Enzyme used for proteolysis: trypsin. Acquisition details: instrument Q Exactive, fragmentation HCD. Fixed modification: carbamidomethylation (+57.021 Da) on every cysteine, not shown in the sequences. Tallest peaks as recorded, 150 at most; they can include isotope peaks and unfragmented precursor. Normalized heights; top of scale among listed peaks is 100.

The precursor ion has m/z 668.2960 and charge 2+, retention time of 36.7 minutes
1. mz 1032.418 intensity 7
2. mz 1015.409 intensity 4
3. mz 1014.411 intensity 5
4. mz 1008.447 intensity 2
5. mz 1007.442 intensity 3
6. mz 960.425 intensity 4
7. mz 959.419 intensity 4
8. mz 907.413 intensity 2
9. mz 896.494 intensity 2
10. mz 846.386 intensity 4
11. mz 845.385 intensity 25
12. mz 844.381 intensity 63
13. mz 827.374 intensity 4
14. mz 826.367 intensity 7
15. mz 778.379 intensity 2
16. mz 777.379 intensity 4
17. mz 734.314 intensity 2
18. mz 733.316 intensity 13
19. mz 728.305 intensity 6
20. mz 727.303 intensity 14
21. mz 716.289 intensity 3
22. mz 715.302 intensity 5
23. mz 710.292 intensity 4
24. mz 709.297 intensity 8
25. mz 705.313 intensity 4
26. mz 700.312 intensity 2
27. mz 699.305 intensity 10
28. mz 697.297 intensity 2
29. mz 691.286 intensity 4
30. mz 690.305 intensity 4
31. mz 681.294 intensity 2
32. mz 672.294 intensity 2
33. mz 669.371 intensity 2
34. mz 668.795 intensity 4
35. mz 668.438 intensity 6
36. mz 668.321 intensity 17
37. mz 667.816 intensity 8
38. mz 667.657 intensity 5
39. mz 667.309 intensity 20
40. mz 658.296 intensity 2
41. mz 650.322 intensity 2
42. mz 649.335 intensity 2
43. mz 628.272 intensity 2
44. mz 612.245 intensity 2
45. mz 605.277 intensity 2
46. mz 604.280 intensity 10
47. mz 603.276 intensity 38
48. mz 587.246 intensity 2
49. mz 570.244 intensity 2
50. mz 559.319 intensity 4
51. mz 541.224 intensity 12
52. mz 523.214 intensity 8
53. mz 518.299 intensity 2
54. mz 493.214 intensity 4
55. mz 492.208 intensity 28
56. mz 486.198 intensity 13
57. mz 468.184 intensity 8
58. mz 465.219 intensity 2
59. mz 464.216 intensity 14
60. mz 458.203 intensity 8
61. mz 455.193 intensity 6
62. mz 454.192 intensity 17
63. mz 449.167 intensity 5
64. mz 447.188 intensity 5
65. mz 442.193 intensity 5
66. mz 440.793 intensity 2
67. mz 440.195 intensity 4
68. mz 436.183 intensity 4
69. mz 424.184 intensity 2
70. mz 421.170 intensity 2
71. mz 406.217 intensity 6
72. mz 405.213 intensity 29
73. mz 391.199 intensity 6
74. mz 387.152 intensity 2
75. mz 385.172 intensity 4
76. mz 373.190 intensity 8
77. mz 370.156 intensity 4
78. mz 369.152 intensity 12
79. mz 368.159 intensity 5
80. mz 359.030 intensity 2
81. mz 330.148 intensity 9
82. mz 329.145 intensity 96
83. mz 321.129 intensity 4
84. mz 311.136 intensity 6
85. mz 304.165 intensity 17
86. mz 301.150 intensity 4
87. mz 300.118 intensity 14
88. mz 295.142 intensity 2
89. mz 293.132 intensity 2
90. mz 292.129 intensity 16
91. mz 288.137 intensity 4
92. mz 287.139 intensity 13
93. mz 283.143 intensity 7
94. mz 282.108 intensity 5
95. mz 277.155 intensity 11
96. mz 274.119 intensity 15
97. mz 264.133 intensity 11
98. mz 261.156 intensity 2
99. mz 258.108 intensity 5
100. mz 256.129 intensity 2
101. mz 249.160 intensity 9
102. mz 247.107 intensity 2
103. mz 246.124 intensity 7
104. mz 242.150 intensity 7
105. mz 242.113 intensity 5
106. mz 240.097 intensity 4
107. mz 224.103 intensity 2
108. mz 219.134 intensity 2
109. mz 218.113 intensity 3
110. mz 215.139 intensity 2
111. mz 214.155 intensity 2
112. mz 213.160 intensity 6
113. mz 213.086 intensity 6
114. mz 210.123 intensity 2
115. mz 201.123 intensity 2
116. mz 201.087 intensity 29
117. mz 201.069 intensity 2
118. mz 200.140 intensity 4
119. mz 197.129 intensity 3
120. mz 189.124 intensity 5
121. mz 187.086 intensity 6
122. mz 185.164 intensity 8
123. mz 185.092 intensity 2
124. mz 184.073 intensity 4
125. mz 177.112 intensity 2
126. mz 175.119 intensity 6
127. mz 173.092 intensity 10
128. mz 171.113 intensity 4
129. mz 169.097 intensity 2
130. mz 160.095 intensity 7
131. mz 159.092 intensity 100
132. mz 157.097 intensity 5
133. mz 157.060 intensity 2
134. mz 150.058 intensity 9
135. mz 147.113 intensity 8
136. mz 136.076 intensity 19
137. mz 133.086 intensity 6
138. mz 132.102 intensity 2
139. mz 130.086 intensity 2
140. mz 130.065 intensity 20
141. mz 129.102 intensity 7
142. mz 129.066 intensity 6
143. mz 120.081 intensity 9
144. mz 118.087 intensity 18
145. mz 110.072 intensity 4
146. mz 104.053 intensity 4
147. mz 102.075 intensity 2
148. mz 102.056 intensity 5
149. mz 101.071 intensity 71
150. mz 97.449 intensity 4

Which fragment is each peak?
118.087 y1 +V, 304.165 y2 +W, 391.199 y3 +S, 603.276 y5 +PD, 690.305 y6 +S, 844.381 y8 +PG, 1007.442 y9 +Y, 201.087 b2 +AE, 329.145 b3 +Q, 492.208 b4 +Y, 733.316 b7 +PGS, 1032.418 b10 +PDS, 373.190 y3-H2O, 672.294 y6-H2O, 826.367 y8-H2O, 311.136 b3-H2O, 628.272 b6-H2O, 715.302 b7-H2O, 716.289 b7-NH3, 1014.411 b10-H2O, 173.092 a2, 301.150 a3, 464.216 a4, 157.097 int. SP-CO, 185.092 int. SP, 213.086 int. PD, 224.103 int. PGS-H2O, 240.097 int. EQ-H2O, 242.113 int. PGS, 246.124 int. SW-CO, 258.108 int. EQ, 264.133 int. QY-CO, 274.119 int. SW, 282.108 int. SPD-H2O, 292.129 int. QY, 300.118 int. SPD, 387.152 int. SPDS, 421.170 int. EQY, 454.192 int. PGSPD, 486.198 int. PDSW, 541.224 int. PGSPDS, 101.071 Q immonium, 102.056 E immonium, 136.076 Y immonium, 159.092 W immonium, 102.075 Q immonium+i, 160.095 W immonium+i, 293.132 int. QY+i, 330.148 b3+i, 455.193 int. PGSPD+i, 465.219 a4+i, 493.214 b4+i, 604.280 y5+i, 734.314 b7+i, 827.374 y8-H2O+i, 845.385 y8+i, 846.386 y8+2i, 1008.447 y9+i, 1015.409 b10-H2O+i

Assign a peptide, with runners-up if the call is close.
* AEQYPGSPDSWV - firm, 99%